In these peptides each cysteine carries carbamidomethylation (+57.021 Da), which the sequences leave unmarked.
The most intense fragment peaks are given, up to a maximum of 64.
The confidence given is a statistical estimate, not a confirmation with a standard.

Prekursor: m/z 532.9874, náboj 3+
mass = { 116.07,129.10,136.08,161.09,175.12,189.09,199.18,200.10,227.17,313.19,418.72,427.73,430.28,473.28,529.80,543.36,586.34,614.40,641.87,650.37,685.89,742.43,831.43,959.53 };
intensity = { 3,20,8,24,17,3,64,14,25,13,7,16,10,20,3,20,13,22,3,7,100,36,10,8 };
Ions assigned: y12++ (685.89), a2 (199.18), y13++ (742.43), b2 (227.17), y4 (473.28), y1 (175.12), AQ internal (200.10), LAQ internal (313.19), y10++ (586.34), y7 (831.43), y8 (959.53), y11++ (650.37), y9++ (529.80)
Likeliest peptide: ILAQLVKDKDIGQR, 99%
Molecular formula: C70H125N21O21; Precursor error: +2.8 ppm; Intensity explained: 71%; Source protein: Pyruvate dehydrogenase E1 component (aceE, Q88QZ5)

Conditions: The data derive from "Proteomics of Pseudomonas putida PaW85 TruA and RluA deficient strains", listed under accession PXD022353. The sample originates from Pseudomonas putida KT2440. Recorded for this sample: strain: PaW85 (KT2440 isogenic); material: whole cells; genotype: truA deletion; medium: M9 glucose + casamino acids; time: mid-log phase. Digest: trypsin. The instrument was LTQ Orbitrap XL.